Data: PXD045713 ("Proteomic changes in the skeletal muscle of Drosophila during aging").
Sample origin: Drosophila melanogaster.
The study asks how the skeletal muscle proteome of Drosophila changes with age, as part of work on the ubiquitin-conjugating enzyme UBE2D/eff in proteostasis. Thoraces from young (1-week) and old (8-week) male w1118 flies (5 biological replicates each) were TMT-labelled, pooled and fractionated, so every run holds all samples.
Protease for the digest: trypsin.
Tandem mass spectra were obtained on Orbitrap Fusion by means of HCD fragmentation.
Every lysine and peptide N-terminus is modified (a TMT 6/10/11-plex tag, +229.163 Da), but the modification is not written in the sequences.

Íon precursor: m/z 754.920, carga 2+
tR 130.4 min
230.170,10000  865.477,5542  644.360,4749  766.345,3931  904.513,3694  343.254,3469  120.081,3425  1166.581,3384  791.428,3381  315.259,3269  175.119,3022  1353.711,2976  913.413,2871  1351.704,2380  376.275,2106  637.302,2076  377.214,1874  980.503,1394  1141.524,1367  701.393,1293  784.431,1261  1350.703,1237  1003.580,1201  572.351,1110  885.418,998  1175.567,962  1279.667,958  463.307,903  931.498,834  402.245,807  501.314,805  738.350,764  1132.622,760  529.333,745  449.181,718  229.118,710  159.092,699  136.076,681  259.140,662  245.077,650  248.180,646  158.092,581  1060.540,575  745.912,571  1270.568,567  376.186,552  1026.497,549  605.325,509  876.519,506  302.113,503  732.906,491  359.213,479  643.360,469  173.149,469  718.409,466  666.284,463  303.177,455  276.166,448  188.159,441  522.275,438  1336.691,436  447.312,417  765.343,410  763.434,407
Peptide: IWDFLVETTR
ID confidence: almost certain, 99%
Mods: only the fixed ones | Molecular formula: C68[13C]4H110N15[15N]O19 | Calculated monoisotopic mass: 1507.8238 Da | Intensity explained: 60% | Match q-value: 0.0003 | Source protein: RH61964p (Dmel\CG11147, Q9VMM9) | Protein positions: 177-186 | Species: Drosophila melanogaster
Assigned peaks: {"imm. F": 120.081, "y1-NH3": 158.092, "imm. W": 159.092, "y1": 175.119, "internal-VE": 229.118, "intact tag": 230.170, "y2-NH3": 259.140, "y2": 276.166, "internal-WD": 302.113, "a1": 315.259, "b1": 343.254, "internal-DFL": 376.186, "y3": 377.214, "internal-WDF": 449.181, "b2": 529.333, "y5": 605.325, "b3": 644.360, "y6": 718.409, "p-H2O^2": 745.912, "a4": 763.434, "b4": 791.428, "y7": 865.477, "a5": 876.519, "b5": 904.513, "y8": 980.503, "b6": 1003.580, "b7": 1132.622, "y9": 1166.581}
Probably co-isolated: EYDEFIDEFM[Oxidation]EAVVQR [z=3] - y2 303.177, y3 402.245, y4 501.314, b2 522.275, y5 572.351, b3 637.302, y6 701.393, b4 766.345, b5 913.413, b6 1026.497, b7 1141.524, b8 1270.568